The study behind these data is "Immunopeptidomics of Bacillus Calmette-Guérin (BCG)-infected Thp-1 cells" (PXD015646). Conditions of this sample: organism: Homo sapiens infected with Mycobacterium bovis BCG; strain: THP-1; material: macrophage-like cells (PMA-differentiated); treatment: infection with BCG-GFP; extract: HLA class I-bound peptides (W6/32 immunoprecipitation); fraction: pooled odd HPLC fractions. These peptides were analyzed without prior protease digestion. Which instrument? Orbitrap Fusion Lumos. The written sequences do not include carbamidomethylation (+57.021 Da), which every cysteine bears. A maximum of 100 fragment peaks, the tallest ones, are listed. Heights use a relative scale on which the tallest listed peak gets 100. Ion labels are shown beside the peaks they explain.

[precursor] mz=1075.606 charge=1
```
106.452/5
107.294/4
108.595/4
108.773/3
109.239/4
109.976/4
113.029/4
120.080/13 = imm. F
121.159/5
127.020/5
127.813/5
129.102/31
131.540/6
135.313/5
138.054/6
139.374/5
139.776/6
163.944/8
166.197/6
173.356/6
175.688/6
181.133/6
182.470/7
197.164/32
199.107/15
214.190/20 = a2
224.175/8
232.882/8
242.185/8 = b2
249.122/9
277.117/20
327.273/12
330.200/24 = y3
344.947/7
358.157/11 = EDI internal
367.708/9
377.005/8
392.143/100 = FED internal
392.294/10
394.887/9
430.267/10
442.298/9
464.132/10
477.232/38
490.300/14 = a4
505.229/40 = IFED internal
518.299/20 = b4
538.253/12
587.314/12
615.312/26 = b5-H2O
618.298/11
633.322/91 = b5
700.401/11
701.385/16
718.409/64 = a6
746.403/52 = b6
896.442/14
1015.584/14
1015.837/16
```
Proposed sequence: KIFEDIPTL, 98%
Mods: none
Calculated mass: 1074.5961 Da
Residues whose order the peaks leave open: K1-I2, F3-E4, P7-L9